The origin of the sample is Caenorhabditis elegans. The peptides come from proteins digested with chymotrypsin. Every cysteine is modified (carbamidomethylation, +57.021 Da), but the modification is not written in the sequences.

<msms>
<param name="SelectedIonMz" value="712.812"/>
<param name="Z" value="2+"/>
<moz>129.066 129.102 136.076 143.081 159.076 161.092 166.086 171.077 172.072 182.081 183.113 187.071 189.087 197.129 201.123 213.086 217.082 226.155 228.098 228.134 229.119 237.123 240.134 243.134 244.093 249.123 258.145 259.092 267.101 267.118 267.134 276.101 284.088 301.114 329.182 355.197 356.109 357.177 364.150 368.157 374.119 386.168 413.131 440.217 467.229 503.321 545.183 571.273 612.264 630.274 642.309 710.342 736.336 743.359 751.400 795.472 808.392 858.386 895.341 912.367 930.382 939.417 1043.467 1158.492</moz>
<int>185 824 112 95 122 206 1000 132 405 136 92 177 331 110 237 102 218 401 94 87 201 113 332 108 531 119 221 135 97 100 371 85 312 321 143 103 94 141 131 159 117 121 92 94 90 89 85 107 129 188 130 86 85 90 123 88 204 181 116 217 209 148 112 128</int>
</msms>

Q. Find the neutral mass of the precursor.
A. 1423.609 Da, the result of (m/z minus 1.00728) times 2.

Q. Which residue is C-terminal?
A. Phenylalanine [F].

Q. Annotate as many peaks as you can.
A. 166.086 = y1+, 267.134 = y2+, 751.400 = y6+, 172.072 = b2+, 301.114 = b3+, 545.183 = b5+, 930.382 = b8+, 1043.467 = b9+, 1158.492 = b10+, 630.274 = b11++, 249.123 = y2-H2O+, 364.150 = y3-H2O+, 284.088 = b3-NH3+, 912.367 = b8-H2O+, 356.109 = internal-EDE-H2O, 357.177 = internal-QLD, 374.119 = internal-EDE

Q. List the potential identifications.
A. NGEDEEKQLDTF
Match confidence: 99%

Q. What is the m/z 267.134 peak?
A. At m/z 267.134 the ion is y2+, which denotes the last 2 residues (TF), charge 1+.

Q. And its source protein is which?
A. Serine palmitoyltransferase 1 (sptl-1, P91079), residues 390 to 401.

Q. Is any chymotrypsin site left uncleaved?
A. 1 left uncut: after L9.